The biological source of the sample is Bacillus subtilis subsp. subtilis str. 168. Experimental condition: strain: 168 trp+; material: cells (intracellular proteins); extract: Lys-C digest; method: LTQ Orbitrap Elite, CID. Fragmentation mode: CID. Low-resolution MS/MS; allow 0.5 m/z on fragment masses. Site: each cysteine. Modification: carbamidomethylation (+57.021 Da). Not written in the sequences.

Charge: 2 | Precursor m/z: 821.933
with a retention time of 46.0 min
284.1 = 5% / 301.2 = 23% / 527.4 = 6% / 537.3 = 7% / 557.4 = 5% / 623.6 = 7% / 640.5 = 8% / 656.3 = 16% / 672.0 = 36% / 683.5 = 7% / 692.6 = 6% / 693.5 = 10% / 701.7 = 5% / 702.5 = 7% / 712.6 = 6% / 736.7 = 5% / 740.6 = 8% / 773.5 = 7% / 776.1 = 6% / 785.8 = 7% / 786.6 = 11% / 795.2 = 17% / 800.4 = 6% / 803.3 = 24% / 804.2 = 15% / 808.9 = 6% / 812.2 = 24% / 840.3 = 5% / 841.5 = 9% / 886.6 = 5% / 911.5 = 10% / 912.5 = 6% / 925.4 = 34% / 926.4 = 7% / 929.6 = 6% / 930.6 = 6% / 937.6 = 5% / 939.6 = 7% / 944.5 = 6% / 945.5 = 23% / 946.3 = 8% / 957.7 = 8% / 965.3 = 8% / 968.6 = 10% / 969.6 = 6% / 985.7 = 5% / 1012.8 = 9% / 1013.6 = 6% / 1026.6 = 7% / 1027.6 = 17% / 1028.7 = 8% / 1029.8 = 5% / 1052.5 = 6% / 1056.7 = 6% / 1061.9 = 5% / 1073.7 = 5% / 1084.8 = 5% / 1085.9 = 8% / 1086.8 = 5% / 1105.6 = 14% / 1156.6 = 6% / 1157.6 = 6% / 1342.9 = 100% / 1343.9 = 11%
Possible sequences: {"YHPCQALADLLTIK": 0.99}
Calculated monoisotopic mass: 1641.8549 Da | Species: Bacillus subtilis | Observed mass: 1641.851 Da
What each peak is: y6 (702.5); y7 (773.5); y8 (886.6); y9 (957.7); y10 (1085.9); y11++ (623.6); y12 (1342.9); y12++ (672.0); b2 (301.2); b9 (1056.7); y9-H2O (939.6); y13++ or b6-NH3 (740.6); y10 isotope (1086.8); y12 isotope (1343.9)